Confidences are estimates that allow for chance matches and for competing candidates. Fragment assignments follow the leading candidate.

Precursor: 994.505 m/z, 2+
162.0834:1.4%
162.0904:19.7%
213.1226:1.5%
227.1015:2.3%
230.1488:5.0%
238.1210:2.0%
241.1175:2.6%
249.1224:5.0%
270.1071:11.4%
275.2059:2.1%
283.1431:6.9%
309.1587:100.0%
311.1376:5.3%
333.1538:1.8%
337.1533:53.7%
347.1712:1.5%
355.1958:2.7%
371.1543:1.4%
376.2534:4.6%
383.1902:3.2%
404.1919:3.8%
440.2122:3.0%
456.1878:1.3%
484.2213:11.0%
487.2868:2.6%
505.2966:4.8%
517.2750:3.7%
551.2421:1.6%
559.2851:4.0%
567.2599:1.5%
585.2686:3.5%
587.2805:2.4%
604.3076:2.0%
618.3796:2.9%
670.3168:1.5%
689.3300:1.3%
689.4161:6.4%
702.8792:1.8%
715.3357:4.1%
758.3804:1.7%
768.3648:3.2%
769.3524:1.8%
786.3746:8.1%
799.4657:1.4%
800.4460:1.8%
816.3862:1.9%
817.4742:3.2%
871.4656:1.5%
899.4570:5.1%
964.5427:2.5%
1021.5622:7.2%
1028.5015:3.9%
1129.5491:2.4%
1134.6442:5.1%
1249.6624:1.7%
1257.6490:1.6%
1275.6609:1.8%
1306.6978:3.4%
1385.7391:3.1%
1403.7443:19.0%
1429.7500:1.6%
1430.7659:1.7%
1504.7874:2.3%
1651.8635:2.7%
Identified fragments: 275.2059 (y(2) +KK), 376.2534 (y(3) +T), 505.2966 (y(4) +E), 618.3796 (y(5) +I), 689.4161 (y(6) +A), 817.4742 (y(7) +Q), 964.5427 (y(8) +F), 1021.5622 (y(9) +G), 1134.6442 (y(10) +L), 1249.6624 (y(11) +D), 1306.6978 (y(12) +G), 1403.7443 (y(13) +P), 1504.7874 (y(14) +T), 1651.8635 (y(15) +F), 337.1533 (b(2) +(+26)-FY), 484.2213 (b(3) +F), 585.2686 (b(4) +T), 487.2868 (y(4)-H2O), 799.4657 (y(7)-H2O), 800.4460 (y(7)-NH3), 1385.7391 (y(13)-H2O), 899.4570 (y(16)-NH3^2), 567.2599 (b(4)-H2O), 309.1587 (a(2)), 230.1488 (int. TK), 249.1224 (int. FT), 270.1071 (int. PGD), 283.1431 (int. YF-CO), 311.1376 (int. YF), 333.1538 (int. GFQ), 347.1712 (int. FQA), 371.1543 (int. TPGD), 383.1902 (int. PGDL), 404.1919 (int. GFQA), 440.2122 (int. PGDLG), 587.2805 (int. PGDLGF)
Suggested sequence: (+26)-FYFTPGDLGFQAIETKK
ID confidence: high, 85%
PTMs: an acetaldehyde adduct on the N-terminus
Monoisotopic mass: 1987.0091 Da
Share of listed intensity explained: 78%
Backbone bonds with an ion: 14 of 16
Protein: Nitrilase/cyanide hydratase and apolipoprotein N-acyltransferase (Fjoh_3416, A5FEE2)
Taxon: Flavobacterium johnsoniae
Measured neutral mass: 1986.995 Da

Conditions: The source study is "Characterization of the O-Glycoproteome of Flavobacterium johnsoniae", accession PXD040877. The sample is from Flavobacterium johnsoniae UW101. The digestion used trypsin. Acquired on Orbitrap Fusion Lumos.